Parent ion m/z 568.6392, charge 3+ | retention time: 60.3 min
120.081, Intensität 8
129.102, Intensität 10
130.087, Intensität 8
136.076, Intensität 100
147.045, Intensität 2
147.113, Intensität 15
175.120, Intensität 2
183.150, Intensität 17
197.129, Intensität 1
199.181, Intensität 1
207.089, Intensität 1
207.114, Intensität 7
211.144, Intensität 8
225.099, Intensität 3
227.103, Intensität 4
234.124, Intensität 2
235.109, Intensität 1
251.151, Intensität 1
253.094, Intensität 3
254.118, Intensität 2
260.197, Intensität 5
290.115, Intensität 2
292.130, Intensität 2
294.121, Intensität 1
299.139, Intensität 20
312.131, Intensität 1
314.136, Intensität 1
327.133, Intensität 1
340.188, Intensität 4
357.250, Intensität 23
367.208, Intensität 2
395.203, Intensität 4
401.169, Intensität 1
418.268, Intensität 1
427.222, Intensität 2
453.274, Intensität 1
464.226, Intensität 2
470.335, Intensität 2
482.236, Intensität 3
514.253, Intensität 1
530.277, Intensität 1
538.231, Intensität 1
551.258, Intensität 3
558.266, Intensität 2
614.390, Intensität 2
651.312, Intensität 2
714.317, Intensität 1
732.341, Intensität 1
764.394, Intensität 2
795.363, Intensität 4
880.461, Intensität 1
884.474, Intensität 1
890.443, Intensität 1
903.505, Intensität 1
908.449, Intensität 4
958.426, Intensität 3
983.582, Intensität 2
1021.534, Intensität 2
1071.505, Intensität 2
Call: YYSGIHSSPEIIPIK, 90%
PTMs: none
Chemical formula: C80H122N18O23
Calculated mass: 1702.8930 Da
Error: +1.6 ppm
Explained intensity: 75%
Bond coverage: 6 of 14
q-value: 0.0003
From protein: Uncharacterized protein (TDE_0537, Q73QA6)
Species: Treponema denticola
Neutral mass: 1702.896 Da
Peak annotations: {"immonium Y": 136.08, "y3": 357.25, "a2": 299.14, "int IP-CO": 183.15, "y1": 147.11, "y1-H2O": 129.10, "int IP": 211.14, "y1-NH3": 130.09, "y2": 260.20, "int SGIH": 395.20, "int PE": 227.10, "int PEI": 340.19, "int HS": 225.10, "y4": 470.34, "y9": 983.58, "int SPEI": 427.22, "int HS-H2O": 207.09, "b2": 327.13, "int HSS": 312.13, "int SPE": 314.14, "int SSPE": 401.17, "int HSS-H2O": 294.12, "int PEII": 453.27, "int IH": 251.15}

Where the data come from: Sample: Treponema denticola ATCC 35405. Sample details: strain: ATCC 35405. For digestion, trypsin was used. The peptide ions were fragmented by HCD; the mass spectrometer was Q Exactive.